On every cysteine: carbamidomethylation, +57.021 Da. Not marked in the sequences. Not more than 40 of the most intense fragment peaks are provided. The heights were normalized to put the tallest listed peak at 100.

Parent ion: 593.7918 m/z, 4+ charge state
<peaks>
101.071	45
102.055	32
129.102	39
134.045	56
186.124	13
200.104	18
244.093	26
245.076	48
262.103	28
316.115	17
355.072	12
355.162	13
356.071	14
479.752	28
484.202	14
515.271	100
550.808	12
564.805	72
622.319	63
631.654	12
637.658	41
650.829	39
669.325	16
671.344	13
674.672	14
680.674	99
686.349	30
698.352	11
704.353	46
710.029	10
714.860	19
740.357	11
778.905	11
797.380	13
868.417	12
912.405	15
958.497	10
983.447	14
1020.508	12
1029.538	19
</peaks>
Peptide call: KGESRSEALAVDGAGKPGAEEAQD
Match confidence: near certain
Chemical formula: C96H158N30O40 | Calculated monoisotopic mass: 2371.1252 Da | Precursor mass error: +5.4 ppm | Intensity explained: 82% | Species: Homo sapiens | Neutral mass: 2371.138 Da | Stretches of unproven order: K1-G2, E3-L9, P17-E20
Annotated peaks: 101.07 immonium Q, 102.06 immonium E, 134.05 y1, 186.12 b2, 200.10 int(AQ), 244.09 y2-H2O, 245.08 y2-NH3, 262.10 y2, 316.12 y3-NH3, 355.16 int(PGAE), 479.75 b9++, 484.20 int(PGAEE), 515.27 b10++, 564.81 b11++, 622.32 b12++, 637.66 b20+++, 650.83 b13++, 680.67 b21+++, 686.35 b14++, 704.35 b22+++, 714.86 b15++, 778.91 b16++, 958.50 b9, 983.45 y10-H2O, 1020.51 b21++, 1029.54 b10

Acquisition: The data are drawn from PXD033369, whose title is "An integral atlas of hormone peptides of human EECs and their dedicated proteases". The sample derives from Homo sapiens. Sample conditions: genotype: wild type. The peptides under study were measured in the absence of a protease digestion step. These spectra were measured on Orbitrap Exploris 480.